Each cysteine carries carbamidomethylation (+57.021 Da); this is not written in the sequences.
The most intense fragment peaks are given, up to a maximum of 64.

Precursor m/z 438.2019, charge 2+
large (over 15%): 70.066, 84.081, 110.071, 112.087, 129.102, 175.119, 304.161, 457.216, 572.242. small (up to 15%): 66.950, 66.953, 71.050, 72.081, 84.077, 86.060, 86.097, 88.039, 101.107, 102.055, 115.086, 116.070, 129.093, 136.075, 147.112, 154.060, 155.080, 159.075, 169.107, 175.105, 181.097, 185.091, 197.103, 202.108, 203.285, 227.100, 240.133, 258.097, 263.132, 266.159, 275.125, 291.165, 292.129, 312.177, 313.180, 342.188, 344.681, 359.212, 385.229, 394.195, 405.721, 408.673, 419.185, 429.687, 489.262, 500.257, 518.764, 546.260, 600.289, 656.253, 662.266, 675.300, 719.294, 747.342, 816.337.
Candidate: RGGADDER (prob. 99%)
Modified residues: none; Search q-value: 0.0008; Source protein: Eukaryotic translation initiation factor 3 subunit A (EIF3A, A0A8C0Z702); Observed mass: 874.389 Da; Order taken from the database: G2-A4
Marked peaks: 175.119 [y1] | 304.161 [y2] | 419.185 [y3] | 719.294 [y7] | 342.188 [b4] | 457.216 [b5] | 572.242 [b6] | 197.103 [b2-NH3] | 429.687 [prec-NH3++] | 88.039 [D immonium] | 102.055 [E immonium] | 112.087 [R-NH3 immonium]

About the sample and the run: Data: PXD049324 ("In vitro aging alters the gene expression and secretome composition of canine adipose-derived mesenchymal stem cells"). Origin (species): Canis lupus familiaris. Cleavage enzyme: trypsin. Analysis was carried out on Q Exactive Plus.